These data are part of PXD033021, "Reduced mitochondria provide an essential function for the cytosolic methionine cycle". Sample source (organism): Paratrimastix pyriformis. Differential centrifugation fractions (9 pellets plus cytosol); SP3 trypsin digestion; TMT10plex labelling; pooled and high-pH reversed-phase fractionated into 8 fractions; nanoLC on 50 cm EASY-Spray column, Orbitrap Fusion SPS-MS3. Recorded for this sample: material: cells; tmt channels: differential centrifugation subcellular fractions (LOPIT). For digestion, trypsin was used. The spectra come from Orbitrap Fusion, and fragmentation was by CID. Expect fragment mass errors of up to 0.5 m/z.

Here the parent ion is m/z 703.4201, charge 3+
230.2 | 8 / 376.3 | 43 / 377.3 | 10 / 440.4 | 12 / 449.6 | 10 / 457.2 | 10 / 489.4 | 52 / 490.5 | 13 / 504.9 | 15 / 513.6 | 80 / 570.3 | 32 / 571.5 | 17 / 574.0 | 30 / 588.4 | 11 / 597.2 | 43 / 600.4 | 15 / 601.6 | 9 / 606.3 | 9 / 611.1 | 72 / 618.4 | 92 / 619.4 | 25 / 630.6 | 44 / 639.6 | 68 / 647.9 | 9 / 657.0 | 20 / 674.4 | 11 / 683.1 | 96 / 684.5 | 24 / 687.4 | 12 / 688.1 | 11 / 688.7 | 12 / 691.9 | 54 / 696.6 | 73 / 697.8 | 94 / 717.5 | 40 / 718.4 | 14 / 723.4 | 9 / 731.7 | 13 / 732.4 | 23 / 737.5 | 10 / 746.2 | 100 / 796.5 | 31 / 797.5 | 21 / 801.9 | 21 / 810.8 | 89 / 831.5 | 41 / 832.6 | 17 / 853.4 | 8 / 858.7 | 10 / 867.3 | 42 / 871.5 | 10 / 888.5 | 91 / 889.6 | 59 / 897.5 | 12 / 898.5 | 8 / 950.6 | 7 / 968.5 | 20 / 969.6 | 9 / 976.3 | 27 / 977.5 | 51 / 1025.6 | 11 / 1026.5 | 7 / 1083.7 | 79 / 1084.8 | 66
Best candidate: [TMT6plex]-GGILIITADHGNVEIK[TMT6plex]
Certainty: firm
Modifications: a TMT 6/10/11-plex tag on the N-terminus and a TMT 6/10/11-plex tag on K16 | Formula: C89[13C]8H164N22[15N]2O27 | Precursor mass error: -1.0 ppm | Cleavages seen: 12 of 15
Ions assigned: 746.2 (b13++), 697.8 (parent-H2O+++), 618.4 (y3+), 888.5 (y6+), 810.8 (b14++), 1083.7 (b9+), 696.6 (b12++), 611.1 (b10++), 639.6 (b11++), 1084.8 (b9+ iso1), 889.6 (y6+ iso1), 489.4 (y2+), 376.3 (y1+), 867.3 (b15++), 831.5 (y5+), 717.5 (y4+), 570.3 (b4+), 796.5 (b6+), 619.4 (y3+ iso1), 801.9 (b14-NH3++ or b14-H2O++), 797.5 (b6+ iso1), 968.5 (b8+), 657.0 (y10++), 832.6 (y5+ iso1), 600.4 (y3-H2O+), 718.4 (y4+ iso1), 490.5 (y2+ iso1), 687.4 (b12-H2O++), 897.5 (b7+), 1025.6 (y7+), 871.5 (y6-NH3+), 457.2 (b3+), 377.3 (y1+ iso1), 606.3 (y9++), 647.9 (y10-H2O++), 969.6 (b8+ iso1), 898.5 (b7+ iso1), 950.6 (b8-H2O+), 1026.5 (y7+ iso1)